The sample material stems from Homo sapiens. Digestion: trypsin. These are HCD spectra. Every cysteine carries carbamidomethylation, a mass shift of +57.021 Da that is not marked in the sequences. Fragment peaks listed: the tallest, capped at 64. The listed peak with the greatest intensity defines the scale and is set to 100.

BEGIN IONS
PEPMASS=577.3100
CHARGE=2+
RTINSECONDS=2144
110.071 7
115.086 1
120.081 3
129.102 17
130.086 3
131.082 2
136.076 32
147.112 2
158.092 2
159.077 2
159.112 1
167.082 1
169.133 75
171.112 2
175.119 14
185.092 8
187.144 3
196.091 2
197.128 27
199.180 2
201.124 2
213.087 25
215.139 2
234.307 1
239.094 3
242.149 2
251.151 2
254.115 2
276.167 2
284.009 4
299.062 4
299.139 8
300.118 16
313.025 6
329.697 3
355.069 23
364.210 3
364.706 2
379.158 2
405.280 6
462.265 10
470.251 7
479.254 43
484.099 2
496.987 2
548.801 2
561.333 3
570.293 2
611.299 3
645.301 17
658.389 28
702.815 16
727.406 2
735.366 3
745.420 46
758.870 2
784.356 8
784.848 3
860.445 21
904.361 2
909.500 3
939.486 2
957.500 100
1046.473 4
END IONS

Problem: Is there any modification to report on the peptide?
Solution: No modification to report.

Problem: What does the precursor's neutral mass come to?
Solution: It is 1152.605 Da, since (m/z − 1.00728) × 2 gives that value.

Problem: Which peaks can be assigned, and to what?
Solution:
m/z 175.119: y_1 +R
m/z 276.167: y_2 +T
m/z 462.265: y_4 +SV
m/z 561.333: y_5 +V
m/z 658.389: y_6 +P
m/z 329.697: y_6^2+
m/z 745.420: y_7 +S
m/z 860.445: y_8 +D
m/z 957.500: y_9 +P
m/z 479.254: y_9^2+
m/z 197.128: b_2 +PV
m/z 158.092: y_1-NH3
m/z 727.406: y_7-H2O
m/z 364.210: y_7-H2O^2+
m/z 939.486: y_9-H2O
m/z 470.251: y_9-H2O^2+
m/z 169.133: a_2
m/z 167.082: int SP-H2O
m/z 185.092: int SP
m/z 201.124: int VT
m/z 213.087: int PD
m/z 300.118: int PDS

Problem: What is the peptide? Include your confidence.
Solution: PVPDSPVSVTR
Assignment confidence: probable

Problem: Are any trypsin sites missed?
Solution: Missed sites: 0.